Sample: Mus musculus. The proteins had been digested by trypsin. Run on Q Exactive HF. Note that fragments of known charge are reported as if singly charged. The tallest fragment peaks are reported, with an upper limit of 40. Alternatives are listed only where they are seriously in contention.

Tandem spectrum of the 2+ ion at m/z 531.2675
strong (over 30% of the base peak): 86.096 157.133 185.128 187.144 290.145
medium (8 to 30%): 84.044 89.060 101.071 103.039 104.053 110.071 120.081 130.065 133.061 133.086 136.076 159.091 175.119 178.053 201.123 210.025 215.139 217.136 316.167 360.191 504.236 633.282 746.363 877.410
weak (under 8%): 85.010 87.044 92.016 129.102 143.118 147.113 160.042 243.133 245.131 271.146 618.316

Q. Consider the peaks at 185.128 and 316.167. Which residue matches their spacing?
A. Observed 131.039, residue mass 131.040, matched to methionine (M).

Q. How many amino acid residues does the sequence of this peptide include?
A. Peptide length = 9 residues.

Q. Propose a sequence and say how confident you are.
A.
1. AIMIEVDDR: 0.99

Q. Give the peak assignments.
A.
86.096	immonium L/I
157.133	a2
185.128	b2
290.145	y2
175.119	y1
217.136	internal IM-CO
633.282	y5
104.053	immonium M
215.139	internal IE-CO
504.236	y4
746.363	y6
316.167	b3
84.044	immonium E-H2O
877.410	y7
245.131	internal IM
243.133	internal IE

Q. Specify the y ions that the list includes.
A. y1, y2, y4, y5, y6 and y7.

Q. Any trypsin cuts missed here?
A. None present.

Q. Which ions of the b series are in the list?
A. b2 and b3.

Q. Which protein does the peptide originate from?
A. Piwi-like protein 1 (Piwil1, Q9JMB7), residues 530 to 538.